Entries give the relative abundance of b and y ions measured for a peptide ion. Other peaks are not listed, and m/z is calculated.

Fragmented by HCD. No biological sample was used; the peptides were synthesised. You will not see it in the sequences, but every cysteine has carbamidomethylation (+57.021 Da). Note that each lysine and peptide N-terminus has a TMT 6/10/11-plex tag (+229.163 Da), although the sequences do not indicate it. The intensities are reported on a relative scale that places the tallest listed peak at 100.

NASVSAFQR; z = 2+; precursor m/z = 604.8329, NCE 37
picco 175.119 int. 83 y1 | picco 303.178 int. 11 y2 | picco 344.213 int. 40 b1 |
picco 415.250 int. 25 b2 | picco 450.246 int. 7 y3 | picco 502.282 int. 54 b3 |
picco 521.283 int. 11 y4 | picco 601.351 int. 45 b4 | picco 608.315 int. 23 y5 |
picco 688.383 int. 76 b5 | picco 707.383 int. 15 y6 | picco 759.420 int. 100 b6 |
picco 794.416 int. 33 y7 | picco 865.453 int. 48 y8 | picco 906.488 int. 49 b7 |
picco 1034.547 int. 34 b8

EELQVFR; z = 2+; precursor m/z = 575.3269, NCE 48
picco 175.119 int. 68 y1 | picco 322.187 int. 12 y2 | picco 359.213 int. 33 b1 |
picco 421.256 int. 6 y3 | picco 488.255 int. 100 b2 | picco 549.314 int. 4 y4 |
picco 601.339 int. 54 b3 | picco 662.398 int. 10 y5 | picco 729.398 int. 36 b4 |
picco 791.441 int. 5 y6 | picco 828.466 int. 2 b5

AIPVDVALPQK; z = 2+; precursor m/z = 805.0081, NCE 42
picco 301.207 int. 100 b1 | picco 376.276 int. 21 y1 | picco 414.291 int. 39 b2 |
picco 504.334 int. 5 y2 | picco 511.344 int. 1 b3 | picco 601.387 int. 41 y3 |
picco 610.413 int. 2 b4 | picco 714.471 int. 5 y4 | picco 725.440 int. 11 b5 |
picco 785.508 int. 2 y5 | picco 824.508 int. 3 b6 | picco 884.577 int. 2 y6 |
picco 895.545 int. 4 b7 | picco 1195.725 int. 1 y9

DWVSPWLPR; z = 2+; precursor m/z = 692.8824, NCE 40
picco 175.119 int. 31 y1 | picco 272.172 int. 63 y2 | picco 345.197 int. 100 b1 |
picco 385.256 int. 10 y3 | picco 531.276 int. 33 b2 | picco 571.335 int. 2 y4 |
picco 630.345 int. 28 b3 | picco 668.388 int. 15 y5 | picco 717.377 int. 39 b4 |
picco 755.420 int. 14 y6 | picco 814.430 int. 3 b5 | picco 854.488 int. 10 y7 |
picco 1000.509 int. 15 b6 | picco 1040.568 int. 27 y8 | picco 1113.593 int. 4 b7

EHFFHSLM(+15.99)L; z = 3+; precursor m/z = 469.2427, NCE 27
picco 132.102 int. 38 y1 | picco 248.639 int. 13 b2++ | picco 279.137 int. 25 y2 |
picco 322.174 int. 13 b3++ | picco 359.213 int. 8 b1 | picco 395.708 int. 6 b4++ |
picco 464.237 int. 37 b5++ | picco 496.272 int. 31 b2 | picco 507.753 int. 100 b6++ |
picco 564.295 int. 67 b7++ | picco 637.813 int. 94 b8++ | picco 643.340 int. 6 b3 |
picco 763.381 int. 6 y6 | picco 790.409 int. 17 b4